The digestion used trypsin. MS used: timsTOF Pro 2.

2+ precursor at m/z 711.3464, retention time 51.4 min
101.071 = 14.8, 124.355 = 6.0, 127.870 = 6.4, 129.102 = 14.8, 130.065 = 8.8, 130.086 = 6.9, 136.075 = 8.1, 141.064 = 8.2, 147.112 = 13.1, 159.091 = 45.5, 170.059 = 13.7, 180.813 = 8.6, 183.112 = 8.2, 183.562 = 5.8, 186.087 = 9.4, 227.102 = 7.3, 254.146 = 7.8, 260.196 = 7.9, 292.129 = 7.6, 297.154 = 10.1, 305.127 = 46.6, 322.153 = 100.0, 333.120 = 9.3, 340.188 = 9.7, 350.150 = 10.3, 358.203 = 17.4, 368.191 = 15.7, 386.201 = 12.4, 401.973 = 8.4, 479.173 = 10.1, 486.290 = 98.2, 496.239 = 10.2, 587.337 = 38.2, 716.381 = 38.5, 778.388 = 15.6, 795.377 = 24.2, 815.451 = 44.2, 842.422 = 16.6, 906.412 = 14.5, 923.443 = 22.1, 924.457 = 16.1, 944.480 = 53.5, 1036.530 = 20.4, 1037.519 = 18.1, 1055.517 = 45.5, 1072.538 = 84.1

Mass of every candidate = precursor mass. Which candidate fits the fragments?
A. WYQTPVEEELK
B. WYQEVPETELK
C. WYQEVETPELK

WYQEVETPELK (C).

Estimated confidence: 0.90
Fragment assignments: 147.11 -> y_1; 260.20 -> y_2; 486.29 -> y_4; 587.34 -> y_5; 716.38 -> y_6; 815.45 -> y_7; 944.48 -> y_8; 1072.54 -> y_9; 350.15 -> b_2; 129.10 -> y_1-18; 130.09 -> y_1-17; 1055.52 -> y_9-17; 322.15 -> a_2; 227.10 -> PE internal; 292.13 -> YQ internal; 340.19 -> PEL internal; 101.07 -> Q immonium; 136.08 -> Y immonium; 159.09 -> W immonium